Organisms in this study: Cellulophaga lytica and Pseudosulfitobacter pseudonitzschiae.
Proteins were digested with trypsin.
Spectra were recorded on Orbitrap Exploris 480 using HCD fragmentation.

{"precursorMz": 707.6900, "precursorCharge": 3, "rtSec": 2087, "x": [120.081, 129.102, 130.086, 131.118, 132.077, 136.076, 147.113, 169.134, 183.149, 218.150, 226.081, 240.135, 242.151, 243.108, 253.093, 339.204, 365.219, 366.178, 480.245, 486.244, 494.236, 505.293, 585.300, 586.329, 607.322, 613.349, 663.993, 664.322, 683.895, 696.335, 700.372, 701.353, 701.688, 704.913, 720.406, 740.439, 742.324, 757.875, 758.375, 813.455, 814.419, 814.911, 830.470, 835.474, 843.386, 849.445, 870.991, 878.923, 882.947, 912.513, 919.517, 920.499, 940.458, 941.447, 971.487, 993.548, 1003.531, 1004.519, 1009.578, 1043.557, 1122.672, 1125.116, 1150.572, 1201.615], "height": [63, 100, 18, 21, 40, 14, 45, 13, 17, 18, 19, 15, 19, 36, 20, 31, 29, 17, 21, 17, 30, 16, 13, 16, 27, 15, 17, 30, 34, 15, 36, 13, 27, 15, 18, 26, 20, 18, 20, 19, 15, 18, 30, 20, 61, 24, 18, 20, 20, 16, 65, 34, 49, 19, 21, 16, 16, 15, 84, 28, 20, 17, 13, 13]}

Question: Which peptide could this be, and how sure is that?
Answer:
#1 IQDHIIEATEKTFDDFAK (0.99)

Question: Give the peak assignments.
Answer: 147.113 is y1, 218.150 is y2, 365.219 is y3, 480.245 is y4, 843.386 is y7, 971.487 is y8, 486.244 is y8²⁺, 757.875 is y13²⁺, 814.419 is y14²⁺, 882.947 is y15²⁺, 940.458 is y16²⁺, 242.151 is b2, 494.236 is b4, 607.322 is b5, 720.406 is b6, 849.445 is b7, 1150.572 is b10, 878.923 is b15²⁺, 129.102 is y1-H2O, 130.086 is y1-NH3, 1003.531 is b9-H2O, 1004.519 is b9-NH3, 701.688 is parent-H2O³⁺, 366.178 is internal-DHI, 120.081 is imm. F, 758.375 is y13²⁺ isotope

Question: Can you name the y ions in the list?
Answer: y1, y2, y3, y4, y7, y8, y13, y14, y15 and y16.

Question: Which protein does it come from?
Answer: Xylose isomerase domain-containing protein TIM barrel (Celly_1663, F0RAT1, Cellulophaga lytica), residues 319 to 336.